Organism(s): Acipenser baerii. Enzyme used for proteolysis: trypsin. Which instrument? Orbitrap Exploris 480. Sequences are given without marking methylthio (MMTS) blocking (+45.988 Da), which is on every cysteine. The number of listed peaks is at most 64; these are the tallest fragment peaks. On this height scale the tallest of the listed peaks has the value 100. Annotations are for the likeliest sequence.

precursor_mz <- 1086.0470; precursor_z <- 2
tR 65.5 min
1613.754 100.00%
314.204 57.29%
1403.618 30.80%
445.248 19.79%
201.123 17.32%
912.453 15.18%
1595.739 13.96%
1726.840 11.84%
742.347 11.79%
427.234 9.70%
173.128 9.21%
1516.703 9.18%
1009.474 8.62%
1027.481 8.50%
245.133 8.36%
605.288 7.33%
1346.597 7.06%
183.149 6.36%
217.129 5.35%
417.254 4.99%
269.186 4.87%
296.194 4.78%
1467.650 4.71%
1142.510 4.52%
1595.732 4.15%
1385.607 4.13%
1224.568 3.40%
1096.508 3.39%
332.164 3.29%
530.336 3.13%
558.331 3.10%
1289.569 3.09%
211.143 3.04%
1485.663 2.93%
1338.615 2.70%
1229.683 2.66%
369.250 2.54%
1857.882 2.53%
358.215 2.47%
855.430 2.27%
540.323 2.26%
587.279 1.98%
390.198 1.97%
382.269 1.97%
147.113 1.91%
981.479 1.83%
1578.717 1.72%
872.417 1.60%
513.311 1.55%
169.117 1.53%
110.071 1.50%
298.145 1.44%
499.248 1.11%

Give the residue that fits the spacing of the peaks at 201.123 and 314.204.
A gap of 113.081 fits leucine or isoleucine (L/I), residue mass 113.084.

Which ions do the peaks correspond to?
ion	m/z
y1 +K	147.11
y3 +NE	390.20
y5 +SQ	605.29
y6 +H	742.35
y7 +L	855.43
y8 +G	912.45
y9 +D	1027.48
y10 +D	1142.51
y11 +F	1289.57
y12 +G	1346.60
y13 +G	1403.62
y14 +I	1516.70
y15 +P	1613.75
y16 +L	1726.84
y17 +M	1857.88
b2 +SI	201.12
b3 +I	314.20
b4 +M	445.25
b5 +L	558.33
y5-H2O	587.28
y9-H2O	1009.47
y13-H2O	1385.61
y15-H2O	1595.74
b3-H2O	296.19
b4-H2O	427.23
b5-H2O	540.32
a2	173.13
a4	417.25
a5	530.34
internal LP-CO	183.15
internal LP	211.14
internal IM	245.13
internal IIM	358.22
imm H	110.07

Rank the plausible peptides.
#1 SIIMLPIGGFDDGLHSQNEK [high]

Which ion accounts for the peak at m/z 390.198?
At m/z 390.198 the ion is y3, which denotes the last 3 residues (NEK), charge 1+.